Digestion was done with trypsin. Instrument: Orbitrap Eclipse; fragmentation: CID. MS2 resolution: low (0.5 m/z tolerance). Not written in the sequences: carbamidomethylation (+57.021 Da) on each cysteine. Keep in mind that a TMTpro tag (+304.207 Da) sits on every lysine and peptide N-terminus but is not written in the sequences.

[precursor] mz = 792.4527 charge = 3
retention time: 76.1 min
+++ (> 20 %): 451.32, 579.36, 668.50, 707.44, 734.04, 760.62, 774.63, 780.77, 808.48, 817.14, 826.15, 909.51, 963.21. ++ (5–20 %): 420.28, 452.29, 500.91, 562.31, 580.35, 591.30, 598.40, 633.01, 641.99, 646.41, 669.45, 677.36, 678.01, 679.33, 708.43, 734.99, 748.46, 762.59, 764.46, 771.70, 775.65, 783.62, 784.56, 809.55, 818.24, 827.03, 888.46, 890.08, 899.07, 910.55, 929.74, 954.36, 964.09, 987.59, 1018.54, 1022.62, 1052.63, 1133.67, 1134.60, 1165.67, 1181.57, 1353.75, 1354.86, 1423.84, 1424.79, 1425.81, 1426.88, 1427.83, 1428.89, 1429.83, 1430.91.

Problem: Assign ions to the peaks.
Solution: y1 451.32 | y2 579.36 | y3 707.44 | y4 808.48 | y5 909.51 | y6 1022.62 | y9^2+ 679.33 | b8 1018.54 | b9 1181.57 | b9^2+ 591.30 | b10^2+ 641.99 | b11 1353.75 | b12^2+ 734.04 | b15^2+ 899.07 | b16^2+ 963.21 | y2-NH3 562.31 | b7-NH3 888.46 | b8-H2O^2+ 500.91 | b10-H2O^2+ 633.01 | b11-H2O^2+ 668.50 | b14-H2O^2+ 826.15 | b15-H2O^2+ 890.08 | b11^2+ or a5 677.36 | y1 M+1 452.29 | y2 M+1 580.35 | y3 M+1 708.43 | y4 M+1 809.55 | y5 M+1 910.55

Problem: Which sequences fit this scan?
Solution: SQGGALSLYTALTTQQK
Confidence: high

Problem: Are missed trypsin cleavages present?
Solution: None were missed.

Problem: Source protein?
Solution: Acyl-protein thioesterase 1 (LYPLA1, O75608), residues 119 to 135.

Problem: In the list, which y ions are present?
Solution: y1, y2, y3, y4, y5, y6 and y9.

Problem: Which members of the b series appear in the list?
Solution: b8, b9, b10, b11, b12, b15 and b16.